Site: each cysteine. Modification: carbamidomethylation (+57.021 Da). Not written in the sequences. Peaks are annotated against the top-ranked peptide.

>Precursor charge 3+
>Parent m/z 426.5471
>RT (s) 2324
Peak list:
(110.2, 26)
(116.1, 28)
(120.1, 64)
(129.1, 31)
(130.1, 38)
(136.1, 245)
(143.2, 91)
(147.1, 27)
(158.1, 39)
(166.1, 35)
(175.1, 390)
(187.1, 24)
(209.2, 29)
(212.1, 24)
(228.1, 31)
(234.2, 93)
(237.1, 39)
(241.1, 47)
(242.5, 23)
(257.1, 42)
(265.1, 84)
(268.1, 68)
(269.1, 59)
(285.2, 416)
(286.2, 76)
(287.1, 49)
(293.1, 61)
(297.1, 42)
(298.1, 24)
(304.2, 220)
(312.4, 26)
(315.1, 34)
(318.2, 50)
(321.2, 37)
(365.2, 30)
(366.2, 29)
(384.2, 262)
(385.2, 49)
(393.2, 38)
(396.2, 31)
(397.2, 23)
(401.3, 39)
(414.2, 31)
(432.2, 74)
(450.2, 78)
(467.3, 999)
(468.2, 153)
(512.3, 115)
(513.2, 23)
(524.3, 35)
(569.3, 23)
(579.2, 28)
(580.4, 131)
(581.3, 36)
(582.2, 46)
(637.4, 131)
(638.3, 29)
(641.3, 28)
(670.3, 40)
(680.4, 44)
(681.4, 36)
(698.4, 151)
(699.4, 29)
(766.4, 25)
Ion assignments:
| m/z | ion |
|---|---|
| 175.1 | y1 |
| 304.2 | y2 |
| 467.3 | y3 |
| 234.2 | y3^2 |
| 580.4 | y4 |
| 637.4 | y5 |
| 766.4 | y6 |
| 285.2 | b2 |
| 143.2 | b2^2 |
| 384.2 | b3 |
| 512.3 | b4 |
| 641.3 | b5 |
| 321.2 | b5^2 |
| 698.4 | b6 |
| 450.2 | y3-NH3 |
| 680.4 | b6-H2O |
| 136.1 | Imm-Y |
| 385.2 | b3 iso1 |
| 468.2 | y3 iso1 |
| 513.2 | b4 iso1 |
| 581.3 | y4 iso1 |
| 638.3 | y5 iso1 |
| 699.4 | b6 iso1 |
Plausible peptides: {"FHVQEGIYER": "secure, 99%"}
PTMs: none
Chemical formula: C58H84N16O17
Monoisotopic mass: 1276.6200 Da
Mass error: -0.4 ppm
Share of listed intensity explained: 70%
Bonds covered: 8 of 9

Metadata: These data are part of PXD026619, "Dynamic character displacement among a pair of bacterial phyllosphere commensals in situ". Organisms in this study: Rhizobium sp. Leaf68 and Sphingomonas sp. Leaf257. The protease here was trypsin. Fragmentation: HCD; instrument: Orbitrap Fusion. Fragment m/z values are accurate only to about 0.5.